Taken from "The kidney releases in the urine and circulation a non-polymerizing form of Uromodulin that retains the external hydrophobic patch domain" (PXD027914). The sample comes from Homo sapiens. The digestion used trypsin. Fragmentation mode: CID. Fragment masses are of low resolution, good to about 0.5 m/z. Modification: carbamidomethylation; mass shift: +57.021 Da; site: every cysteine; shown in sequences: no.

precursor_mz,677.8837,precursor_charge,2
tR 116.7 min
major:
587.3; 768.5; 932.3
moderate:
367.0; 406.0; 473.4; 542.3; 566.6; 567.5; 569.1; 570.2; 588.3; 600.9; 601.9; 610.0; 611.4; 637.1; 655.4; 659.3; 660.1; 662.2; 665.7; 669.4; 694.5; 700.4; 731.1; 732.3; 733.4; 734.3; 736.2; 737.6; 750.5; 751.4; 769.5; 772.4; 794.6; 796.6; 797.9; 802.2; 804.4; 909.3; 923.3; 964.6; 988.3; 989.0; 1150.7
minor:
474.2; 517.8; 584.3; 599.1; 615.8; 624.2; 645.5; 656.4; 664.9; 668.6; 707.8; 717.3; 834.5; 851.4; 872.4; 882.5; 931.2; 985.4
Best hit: VNGVLTALPVSVAD (confidence 99%)
Formula: C60H103N15O20
Monoisotopic mass: 1353.7504 Da
Intensity explained: 37%
Backbone bonds with an ion: 7 of 13
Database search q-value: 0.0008
Protein match: IgGFc-binding protein (FCGBP, Q9Y6R7)
Peptide ends: one end was not made by the enzyme
Residues the ladder does not order: V1-V4, P9-V10, S11-V12, A13-D14
Ion assignments: 584.3 b6, 587.3 y6, 588.3 y6 M+1, 655.4 b7, 656.4 b7 M+1, 700.4 y7, 750.5 b8-H2O, 751.4 b8-NH3, 768.5 b8, 769.5 b8 M+1, 872.4 y9, 964.6 b10, 985.4 y10, 1150.7 b12